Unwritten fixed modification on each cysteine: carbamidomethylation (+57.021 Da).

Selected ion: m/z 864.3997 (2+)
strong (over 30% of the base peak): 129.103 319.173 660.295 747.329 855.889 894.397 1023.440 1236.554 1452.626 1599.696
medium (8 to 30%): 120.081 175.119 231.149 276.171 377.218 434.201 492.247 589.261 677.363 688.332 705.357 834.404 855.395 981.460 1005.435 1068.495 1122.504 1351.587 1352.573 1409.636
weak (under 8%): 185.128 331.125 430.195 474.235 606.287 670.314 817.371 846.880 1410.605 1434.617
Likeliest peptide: KFTDNVEFSPEDGSR (prob. 99%)
Modified residues: none | Molecular formula: C74H110N20O28 | Calculated monoisotopic mass: 1726.7798 Da | Explained intensity: 87%
Assigned peaks: 120.081 = immonium F | 175.119 = y1 | 276.171 = b2 | 319.173 = y3 | 331.125 = TDN internal | 377.218 = b3 | 430.195 = TDNV internal | 434.201 = y4 | 474.235 = b4-18 | 492.247 = b4 | 589.261 = b5-17 | 606.287 = b5 | 660.295 = y6 | 677.363 = a6 | 688.332 = b6-17 | 705.357 = b6 | 747.329 = y7 | 817.371 = b7-17 | 834.404 = b7 | 855.395 = parent-18^2+ | 855.889 = parent-17^2+ | 894.397 = y8 | 981.460 = b8 | 1005.435 = y9-18 | 1023.440 = y9 | 1068.495 = b9 | 1122.504 = y10 | 1236.554 = y11 | 1351.587 = y12 | 1409.636 = b12 | 1434.617 = y13-18 | 1452.626 = y13 | 1599.696 = y14

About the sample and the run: Sample from Burkholderia sp. H5.7(2011). Recorded for this sample: strain: SRS-46; genome: SAMN08567954; material: cells; treatment: untreated (no uranium); dose: 0 µM uranium; time: 1 day; medium: 4 M medium with 0.04% yeast extract. The protease used was trypsin. Tandem mass spectra were obtained on Q Exactive.